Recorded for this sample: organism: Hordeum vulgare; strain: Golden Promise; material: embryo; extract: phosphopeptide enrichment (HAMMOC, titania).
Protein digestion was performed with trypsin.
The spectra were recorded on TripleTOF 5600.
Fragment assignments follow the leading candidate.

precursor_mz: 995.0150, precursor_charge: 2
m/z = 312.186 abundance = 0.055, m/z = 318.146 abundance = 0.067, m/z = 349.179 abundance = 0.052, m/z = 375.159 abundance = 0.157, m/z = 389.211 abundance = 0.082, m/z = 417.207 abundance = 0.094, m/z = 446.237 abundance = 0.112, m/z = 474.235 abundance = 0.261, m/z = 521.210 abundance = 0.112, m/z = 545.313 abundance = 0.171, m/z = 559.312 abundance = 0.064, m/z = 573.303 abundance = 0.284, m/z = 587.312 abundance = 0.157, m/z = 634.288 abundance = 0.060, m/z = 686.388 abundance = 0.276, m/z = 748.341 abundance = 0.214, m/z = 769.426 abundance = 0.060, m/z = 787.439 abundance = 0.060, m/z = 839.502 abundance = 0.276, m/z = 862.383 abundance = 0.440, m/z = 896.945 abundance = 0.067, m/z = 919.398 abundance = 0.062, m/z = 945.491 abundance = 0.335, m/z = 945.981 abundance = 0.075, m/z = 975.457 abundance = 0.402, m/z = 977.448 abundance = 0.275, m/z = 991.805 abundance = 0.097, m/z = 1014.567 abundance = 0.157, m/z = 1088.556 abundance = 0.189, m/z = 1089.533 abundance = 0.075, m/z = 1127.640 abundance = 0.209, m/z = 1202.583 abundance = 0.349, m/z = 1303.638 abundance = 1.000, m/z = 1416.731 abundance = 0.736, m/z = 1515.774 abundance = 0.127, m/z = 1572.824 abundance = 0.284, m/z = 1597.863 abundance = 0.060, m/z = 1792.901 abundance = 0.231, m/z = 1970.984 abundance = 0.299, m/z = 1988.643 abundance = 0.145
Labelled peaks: 521.210 [y4], 634.288 [y5 +L], 748.341 [y7 +GG], 862.383 [y8 +N], 975.457 [y9 +I], 1088.556 [y10 +I], 1202.583 [y11 +N], 1303.638 [y12 +T], 1416.731 [y13 +I], 1515.774 [y14 +V], 1572.824 [y15 +G], 1792.901 [y17 +GY], 896.945 [y17(2+)], 945.491 [y18(2+) +P], 417.207 [b4], 474.235 [b5 +G], 573.303 [b6 +V], 686.388 [b7 +I], 787.439 [b8 +T], 1014.567 [b10 +NI], 1127.640 [b11 +I], 1597.863 [b16], 769.426 [b8-18], 446.237 [a5], 318.146 [int(PGY)]
Rank 1: VPGYGVITNIINGGLEC[Carbamidomethyl]GR
Confidence in the match: confident
Also possible: n/a
PTMs: carbamidomethylation on C17
Cleavages seen: 14 of 18
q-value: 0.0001
Neutral mass: 1988.015 Da
Residues the ladder does not order: G3-Y4, C17-R19